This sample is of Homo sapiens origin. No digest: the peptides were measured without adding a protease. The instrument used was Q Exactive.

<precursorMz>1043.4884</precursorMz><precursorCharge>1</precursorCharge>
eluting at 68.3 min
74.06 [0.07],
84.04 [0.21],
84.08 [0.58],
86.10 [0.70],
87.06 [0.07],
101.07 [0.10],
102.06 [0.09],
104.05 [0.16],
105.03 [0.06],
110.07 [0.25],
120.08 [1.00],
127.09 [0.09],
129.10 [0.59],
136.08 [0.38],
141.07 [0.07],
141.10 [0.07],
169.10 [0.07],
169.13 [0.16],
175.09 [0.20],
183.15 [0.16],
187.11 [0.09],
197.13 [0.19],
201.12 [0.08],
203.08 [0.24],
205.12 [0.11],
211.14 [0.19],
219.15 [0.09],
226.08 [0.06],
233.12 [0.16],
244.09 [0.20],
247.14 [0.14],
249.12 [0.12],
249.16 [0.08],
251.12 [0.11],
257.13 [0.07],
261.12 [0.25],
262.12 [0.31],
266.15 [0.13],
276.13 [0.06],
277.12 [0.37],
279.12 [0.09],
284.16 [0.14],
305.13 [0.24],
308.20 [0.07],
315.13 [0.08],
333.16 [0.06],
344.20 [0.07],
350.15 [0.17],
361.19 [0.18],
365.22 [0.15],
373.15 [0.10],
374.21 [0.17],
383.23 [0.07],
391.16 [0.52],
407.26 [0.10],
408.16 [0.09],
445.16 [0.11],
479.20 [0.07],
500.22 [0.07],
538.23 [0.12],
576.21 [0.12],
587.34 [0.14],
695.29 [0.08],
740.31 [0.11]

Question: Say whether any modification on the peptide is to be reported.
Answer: No modification to report.

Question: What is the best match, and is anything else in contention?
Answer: AMFENFVSV (confident)

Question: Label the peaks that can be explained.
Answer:
- 205.12: y2
- 203.08: b2
- 350.15: b3
- 479.20: b4
- 740.31: b6
- 187.11: y2-H2O
- 576.21: b5-NH3
- 175.09: a2
- 84.04: imm E-H2O
- 87.06: imm N
- 102.06: imm E
- 104.05: imm M
- 120.08: imm F

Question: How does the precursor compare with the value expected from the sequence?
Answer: The m/z calculates to 1043.4866, so the error is +1.7 ppm.